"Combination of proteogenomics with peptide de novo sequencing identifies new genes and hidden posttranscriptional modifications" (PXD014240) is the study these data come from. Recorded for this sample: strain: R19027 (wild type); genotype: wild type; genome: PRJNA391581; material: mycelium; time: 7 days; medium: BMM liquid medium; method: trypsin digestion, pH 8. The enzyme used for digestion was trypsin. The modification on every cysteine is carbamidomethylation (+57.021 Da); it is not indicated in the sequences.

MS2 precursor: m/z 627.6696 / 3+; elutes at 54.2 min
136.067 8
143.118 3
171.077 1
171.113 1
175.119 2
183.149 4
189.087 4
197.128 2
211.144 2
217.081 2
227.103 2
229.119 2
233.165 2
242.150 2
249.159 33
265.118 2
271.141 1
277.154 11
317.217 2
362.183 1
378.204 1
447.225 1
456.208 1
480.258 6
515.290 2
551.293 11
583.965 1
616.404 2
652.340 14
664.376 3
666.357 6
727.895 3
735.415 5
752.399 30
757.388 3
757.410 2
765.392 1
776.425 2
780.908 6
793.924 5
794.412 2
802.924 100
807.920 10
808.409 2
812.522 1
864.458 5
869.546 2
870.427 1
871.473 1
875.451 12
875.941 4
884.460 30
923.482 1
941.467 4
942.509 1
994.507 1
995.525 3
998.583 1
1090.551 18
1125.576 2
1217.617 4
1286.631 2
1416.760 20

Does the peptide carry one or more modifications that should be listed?
None.

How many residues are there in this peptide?
17 residues in total.

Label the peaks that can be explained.
175.119  y1+ +R
480.258  y4+ +TFG
551.293  y5+ +A
664.376  y6+ +I
735.415  y7+ +A
864.458  y8+ +E
1090.551  y10+ +PE
652.340  y12++ +GR
1416.760  y13+ +L
752.399  y14++ +S
802.924  y15++ +T
884.460  y16++ +Y
277.154  b2+ +IY
378.204  b3+ +T
1217.617  b11+
362.183  y3-NH3+
793.924  y15-H2O++
794.412  y15-NH3++
875.451  y16-H2O++
875.941  y16-NH3++
447.225  b4-H2O+
871.473  b8-NH3+
249.159  a2+
143.118  int(LG-CO)
171.077  int(TS-H2O)
171.113  int(LG)
189.087  int(TS)
227.103  int(PE)
265.118  int(YT)

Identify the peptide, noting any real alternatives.
IYTSLGRPEEAIATFGR [0.99]
Probable second peptide in the scan: SEPIPETQEGPVTVVVAK, 3+, precursor 627.33. Ions: b2+ 217.081, y3+ 317.217, y6+ 616.404, y8+ 812.522, y9+ 869.546, y10+ 998.583